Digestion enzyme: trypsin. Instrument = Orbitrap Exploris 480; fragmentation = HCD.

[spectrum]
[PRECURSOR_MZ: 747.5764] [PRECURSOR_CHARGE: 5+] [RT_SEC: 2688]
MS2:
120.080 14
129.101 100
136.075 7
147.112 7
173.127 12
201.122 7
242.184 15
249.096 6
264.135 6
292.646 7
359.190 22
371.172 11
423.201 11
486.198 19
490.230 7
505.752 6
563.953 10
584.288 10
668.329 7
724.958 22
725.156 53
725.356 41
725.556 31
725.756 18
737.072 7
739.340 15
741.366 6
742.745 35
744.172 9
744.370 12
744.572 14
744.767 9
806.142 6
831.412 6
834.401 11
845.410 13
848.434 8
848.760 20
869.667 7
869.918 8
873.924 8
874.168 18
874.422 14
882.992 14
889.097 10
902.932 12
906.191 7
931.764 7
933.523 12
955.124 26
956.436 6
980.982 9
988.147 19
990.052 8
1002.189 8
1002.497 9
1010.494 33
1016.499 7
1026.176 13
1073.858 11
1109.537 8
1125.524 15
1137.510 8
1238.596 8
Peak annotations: 264.135 y4(2+) | 584.288 y5 | 292.646 y5(2+) | 845.410 y8 | 423.201 y8(2+) | 563.953 y15(3+) | 902.932 y16(2+) | 980.982 y18(2+) | 1016.499 y19(2+) | 834.401 y23(3+) | 955.124 y26(3+) | 988.147 y27(3+) | 1073.858 y30(3+) | 724.958 y34(5+) | 242.184 b2 | 956.436 y9-H2O | 744.172 p-NH3(5+) | 359.190 internal TGSL | 120.080 immonium F | 136.075 immonium Y | 725.156 y34(5+)+i | 725.356 y34(5+)+2i | 725.556 y34(5+)+3i | 744.370 p-NH3(5+)+i | 744.572 p-NH3(5+)+2i | 744.767 p-NH3(5+)+3i
Best match: IKGDTGSLVAQYHFGQAGVDSLRPYVEGGFGHQSR (confidence 90%)
PTMs: none
Chemical formula: C165H249N49O51
Calculated monoisotopic mass: 3732.8397 Da
Mass error: +1.6 ppm
Backbone bonds with an ion: 13 of 34
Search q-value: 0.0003
Measured neutral mass: 3732.846 Da
Stretches of unproven order: G3-T5, G6-L8, A10-Y12, H13-Q16, G18-V19, S21-E27, G28-F30, H32-R35